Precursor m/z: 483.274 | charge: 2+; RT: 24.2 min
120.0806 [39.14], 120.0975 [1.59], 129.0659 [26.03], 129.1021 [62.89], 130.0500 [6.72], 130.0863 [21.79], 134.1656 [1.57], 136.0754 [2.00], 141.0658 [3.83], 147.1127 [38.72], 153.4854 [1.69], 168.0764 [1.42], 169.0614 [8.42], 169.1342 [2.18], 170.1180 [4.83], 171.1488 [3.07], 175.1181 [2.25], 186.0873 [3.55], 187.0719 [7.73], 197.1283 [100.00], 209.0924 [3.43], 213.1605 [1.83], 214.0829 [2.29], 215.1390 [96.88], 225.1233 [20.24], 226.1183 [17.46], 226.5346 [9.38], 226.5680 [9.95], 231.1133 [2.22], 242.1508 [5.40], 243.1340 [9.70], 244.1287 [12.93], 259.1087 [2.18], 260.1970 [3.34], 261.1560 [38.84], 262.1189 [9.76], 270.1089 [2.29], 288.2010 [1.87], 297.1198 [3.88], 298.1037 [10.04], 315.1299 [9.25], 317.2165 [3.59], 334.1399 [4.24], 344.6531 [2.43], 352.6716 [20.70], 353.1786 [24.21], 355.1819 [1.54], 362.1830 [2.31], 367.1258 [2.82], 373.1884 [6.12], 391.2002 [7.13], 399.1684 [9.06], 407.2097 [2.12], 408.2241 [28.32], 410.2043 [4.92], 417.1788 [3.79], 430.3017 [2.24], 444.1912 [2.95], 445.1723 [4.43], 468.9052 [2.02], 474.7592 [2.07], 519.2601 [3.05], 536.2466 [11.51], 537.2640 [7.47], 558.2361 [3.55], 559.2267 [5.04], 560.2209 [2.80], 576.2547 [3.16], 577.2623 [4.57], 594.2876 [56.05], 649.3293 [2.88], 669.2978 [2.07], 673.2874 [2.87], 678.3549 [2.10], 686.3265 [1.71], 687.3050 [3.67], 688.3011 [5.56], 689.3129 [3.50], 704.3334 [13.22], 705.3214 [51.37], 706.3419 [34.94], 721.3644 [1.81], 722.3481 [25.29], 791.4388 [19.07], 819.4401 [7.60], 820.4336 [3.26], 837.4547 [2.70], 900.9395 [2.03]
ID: RYSEIGLK
Chance of being right: 75%
Observed mass: 964.533 Da
Peak identities: {"y1-H2O": 129.10, "y1-NH3": 130.09, "imm. Y": 136.08, "y1": 147.11, "y2": 260.20, "y3": 317.22, "y4": 430.30, "precursor-NH3(2+)": 474.76, "b4": 536.25, "b5": 649.33, "a7": 791.44, "b7": 819.44}

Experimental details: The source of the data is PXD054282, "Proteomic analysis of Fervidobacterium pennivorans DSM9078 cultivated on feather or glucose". Material from Fervidobacterium pennivorans DSM 9078 was analysed. Proteins were digested with trypsin. Spectra were acquired on Orbitrap Exploris 480.